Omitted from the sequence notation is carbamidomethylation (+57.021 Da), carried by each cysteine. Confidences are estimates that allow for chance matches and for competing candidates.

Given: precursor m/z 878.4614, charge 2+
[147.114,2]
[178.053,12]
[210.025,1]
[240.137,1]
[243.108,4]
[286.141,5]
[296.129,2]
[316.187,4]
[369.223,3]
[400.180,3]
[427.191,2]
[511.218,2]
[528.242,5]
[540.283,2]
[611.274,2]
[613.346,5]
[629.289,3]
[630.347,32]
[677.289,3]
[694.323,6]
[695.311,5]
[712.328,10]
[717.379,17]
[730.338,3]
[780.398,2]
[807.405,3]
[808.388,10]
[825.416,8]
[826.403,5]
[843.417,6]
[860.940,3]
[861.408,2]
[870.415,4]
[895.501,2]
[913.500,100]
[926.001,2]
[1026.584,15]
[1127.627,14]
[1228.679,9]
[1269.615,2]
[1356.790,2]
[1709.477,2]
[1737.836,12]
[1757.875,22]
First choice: DGLNQTTIPVSPPSTTK
Confidence in the match: very strong
Mods: none | Bond coverage: 9 of 16 | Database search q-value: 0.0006 | Protein's organism: Homo sapiens | Order not shown by the fragments: D1-L3, P9-V10, P12-T16
Annotation:
913.50: y9
630.35: y6
717.38: y7
1026.58: y10
1127.63: y11
712.33: b7-H2O
1228.68: y12
825.42: b8-H2O
843.42: b8
528.24: b5
286.14: b3
243.11: internal NQ
316.19: internal TTI
400.18: b4
629.29: b6
730.34: b7
147.11: y1
511.22: b5-NH3
611.27: b6-H2O

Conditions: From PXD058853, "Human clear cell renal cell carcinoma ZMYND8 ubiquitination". This sample is of Homo sapiens origin. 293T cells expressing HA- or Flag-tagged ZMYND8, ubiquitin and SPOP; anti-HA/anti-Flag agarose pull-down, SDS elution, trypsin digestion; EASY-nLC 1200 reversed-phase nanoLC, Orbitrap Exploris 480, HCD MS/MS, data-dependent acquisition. Experimental condition: strain: HEK293T; material: cell lysate immunoprecipitate; genotype: overexpression of tagged ZMYND8, ubiquitin and SPOP. The protein sample was treated with trypsin for digestion. Where isotope peaks gave a fragment's charge, it was converted to its singly charged m/z.